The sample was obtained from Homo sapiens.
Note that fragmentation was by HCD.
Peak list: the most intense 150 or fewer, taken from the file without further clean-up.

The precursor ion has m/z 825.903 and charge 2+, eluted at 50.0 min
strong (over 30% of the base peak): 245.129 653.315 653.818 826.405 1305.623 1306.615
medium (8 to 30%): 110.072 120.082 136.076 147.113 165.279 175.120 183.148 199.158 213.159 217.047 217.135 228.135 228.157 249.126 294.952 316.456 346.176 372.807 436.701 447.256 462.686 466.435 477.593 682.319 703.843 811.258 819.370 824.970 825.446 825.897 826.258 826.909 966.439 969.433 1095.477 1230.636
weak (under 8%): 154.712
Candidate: PFTPIEFHYENTR, probability 0.99
Modifications: none; Elemental formula: C77H107N19O22; Theoretical neutral mass: 1649.7838 Da; Cleavages seen: 7 of 12; Source protein: Nuclear RNA export factor 1 (NXF1, Q9UBU9); Organism: Homo sapiens; Order taken from the database: P1-F2, P4-I5, Y9-T12
Peak assignments:
110.072  Imm-H
120.082  Imm-F
136.076  Imm-Y
175.120  y1
217.135  a2
245.129  b2
249.126  internal-FT
346.176  b3
653.315  y10^2
653.818  y10^2+i
682.319  y5
703.843  y11^2
819.370  y6
825.897  prec^2
966.439  y7
1095.477  y8
1305.623  y10